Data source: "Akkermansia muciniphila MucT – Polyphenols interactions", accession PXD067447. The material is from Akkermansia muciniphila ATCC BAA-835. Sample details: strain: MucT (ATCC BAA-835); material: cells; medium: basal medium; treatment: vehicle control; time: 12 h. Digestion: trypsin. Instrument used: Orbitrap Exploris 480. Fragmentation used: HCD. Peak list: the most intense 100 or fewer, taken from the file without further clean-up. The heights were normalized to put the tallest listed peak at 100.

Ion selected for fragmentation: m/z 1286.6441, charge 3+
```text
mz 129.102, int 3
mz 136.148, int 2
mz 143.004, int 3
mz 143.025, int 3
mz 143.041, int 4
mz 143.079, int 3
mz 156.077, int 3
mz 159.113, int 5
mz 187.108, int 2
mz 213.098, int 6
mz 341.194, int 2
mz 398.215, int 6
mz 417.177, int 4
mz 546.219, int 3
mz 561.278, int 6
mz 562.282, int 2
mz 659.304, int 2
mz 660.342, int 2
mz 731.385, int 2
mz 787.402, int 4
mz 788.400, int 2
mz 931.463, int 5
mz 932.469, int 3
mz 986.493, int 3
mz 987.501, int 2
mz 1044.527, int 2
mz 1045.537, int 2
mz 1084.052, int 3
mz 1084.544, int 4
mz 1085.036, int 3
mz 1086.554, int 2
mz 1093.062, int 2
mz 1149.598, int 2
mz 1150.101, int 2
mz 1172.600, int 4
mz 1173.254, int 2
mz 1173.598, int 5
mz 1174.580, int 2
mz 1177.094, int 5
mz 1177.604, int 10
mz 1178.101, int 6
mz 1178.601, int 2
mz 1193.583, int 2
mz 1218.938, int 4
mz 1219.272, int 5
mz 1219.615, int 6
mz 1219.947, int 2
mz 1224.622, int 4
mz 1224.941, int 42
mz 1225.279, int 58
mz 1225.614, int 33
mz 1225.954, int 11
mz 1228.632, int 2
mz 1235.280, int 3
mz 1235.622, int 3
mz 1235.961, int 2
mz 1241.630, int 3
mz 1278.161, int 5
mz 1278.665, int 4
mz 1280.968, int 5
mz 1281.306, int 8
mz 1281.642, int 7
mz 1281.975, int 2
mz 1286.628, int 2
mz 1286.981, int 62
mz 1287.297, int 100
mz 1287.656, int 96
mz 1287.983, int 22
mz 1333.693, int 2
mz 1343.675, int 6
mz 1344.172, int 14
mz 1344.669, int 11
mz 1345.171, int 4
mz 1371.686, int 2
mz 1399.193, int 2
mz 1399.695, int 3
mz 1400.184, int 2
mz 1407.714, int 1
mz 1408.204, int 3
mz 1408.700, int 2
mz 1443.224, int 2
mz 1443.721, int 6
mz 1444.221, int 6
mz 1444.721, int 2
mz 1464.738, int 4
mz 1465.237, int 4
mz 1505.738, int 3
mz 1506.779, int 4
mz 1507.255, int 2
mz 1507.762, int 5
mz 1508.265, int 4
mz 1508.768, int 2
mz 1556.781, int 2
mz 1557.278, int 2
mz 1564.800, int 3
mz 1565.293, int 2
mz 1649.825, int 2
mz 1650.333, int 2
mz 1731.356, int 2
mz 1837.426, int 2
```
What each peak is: 156.08: y1 +H, 213.10: y2 +G, 341.19: y3 +K, 398.22: y4 +G, 561.28: y5 +Y, 660.34: y6 +V, 731.39: y7 +A, 931.46: y9 +AE, 1505.74: y15, 1343.68: y27(2+), 1443.22: y29(2+) +AQ, 1507.26: y30(2+) +K, 187.11: b2 +SV, 1044.53: b10, 1172.60: b11 +Q, 1084.05: b21(2+), 1177.09: b23(2+) +AD, 1193.58: y24-18(2+), 1399.19: y28-17(2+), 1649.83: b17-18, 159.11: a2, 1280.97: precursor-17(3+), 417.18: internal-PFGD, 546.22: internal-PFGDE, 659.30: internal-PFGDEL, 562.28: y5+i, 932.47: y9+i, 1045.54: b10+i, 1173.60: b11+i, 1177.60: b23(2+)+i, 1178.10: b23(2+)+2i, 1178.60: b23(2+)+3i, 1281.31: precursor-17(3+)+i, 1281.64: precursor-17(3+)+2i, 1281.98: precursor-17(3+)+3i, 1344.17: y27(2+)+i, 1344.67: y27(2+)+2i, 1345.17: y27(2+)+3i, 1399.70: y28-17(2+)+i, 1443.72: y29(2+)+i, 1444.22: y29(2+)+2i, 1444.72: y29(2+)+3i, 1507.76: y30(2+)+i, 1508.27: y30(2+)+2i, 1508.77: y30(2+)+3i
What it could be: {"SVPFGDELKAQPQGGGVTLREADGGVVFDAEAVYGKGH": "very likely, 90%"}
Precursor mass error: +2.2 ppm | Explained intensity: 25% | Cleavages seen: 15 of 37 | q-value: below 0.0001 | Protein match: Phosphoribosyl-AMP cyclohydrolase (hisI, B2UPH1) | Residues: 126-163 | Species: Akkermansia muciniphila | Precursor neutral mass: 3856.910 Da